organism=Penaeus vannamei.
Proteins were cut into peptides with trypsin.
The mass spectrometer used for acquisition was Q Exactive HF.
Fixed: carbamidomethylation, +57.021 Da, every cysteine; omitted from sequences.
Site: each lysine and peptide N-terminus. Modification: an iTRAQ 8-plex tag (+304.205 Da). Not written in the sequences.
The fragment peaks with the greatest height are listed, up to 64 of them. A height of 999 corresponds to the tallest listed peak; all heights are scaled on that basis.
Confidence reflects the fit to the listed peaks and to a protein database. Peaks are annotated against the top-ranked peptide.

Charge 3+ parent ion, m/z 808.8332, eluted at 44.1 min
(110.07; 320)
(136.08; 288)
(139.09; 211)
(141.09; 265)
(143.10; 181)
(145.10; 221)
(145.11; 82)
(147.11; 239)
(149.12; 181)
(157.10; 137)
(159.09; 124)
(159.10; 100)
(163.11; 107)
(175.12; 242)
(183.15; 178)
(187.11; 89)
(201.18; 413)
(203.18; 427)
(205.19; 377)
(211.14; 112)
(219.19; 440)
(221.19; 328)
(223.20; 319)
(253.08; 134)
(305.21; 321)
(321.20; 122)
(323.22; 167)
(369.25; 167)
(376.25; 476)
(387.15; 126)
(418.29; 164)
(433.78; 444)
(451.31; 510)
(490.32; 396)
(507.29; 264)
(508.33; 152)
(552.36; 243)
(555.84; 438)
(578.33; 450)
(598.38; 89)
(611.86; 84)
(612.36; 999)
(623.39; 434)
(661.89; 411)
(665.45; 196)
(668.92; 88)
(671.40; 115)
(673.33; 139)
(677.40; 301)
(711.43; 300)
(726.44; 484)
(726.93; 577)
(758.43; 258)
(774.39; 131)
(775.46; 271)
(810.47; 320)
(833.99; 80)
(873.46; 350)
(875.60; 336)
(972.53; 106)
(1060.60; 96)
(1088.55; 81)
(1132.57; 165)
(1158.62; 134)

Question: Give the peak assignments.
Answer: 369.25 [b1^2]; 433.78 [b2^2]; 451.31 [y1]; 490.32 [b3^2]; 552.36 [y2]; 612.36 [b5^2]; 661.89 [b6^2]; 665.45 [y3]; 711.43 [b7^2]; 775.46 [b8^2]; 875.60 [y5]

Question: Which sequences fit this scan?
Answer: KELEDVVQPIITK
P(correct): 99%

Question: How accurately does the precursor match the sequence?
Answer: m/z calculated: 808.8329. Resulting error: +0.4 ppm.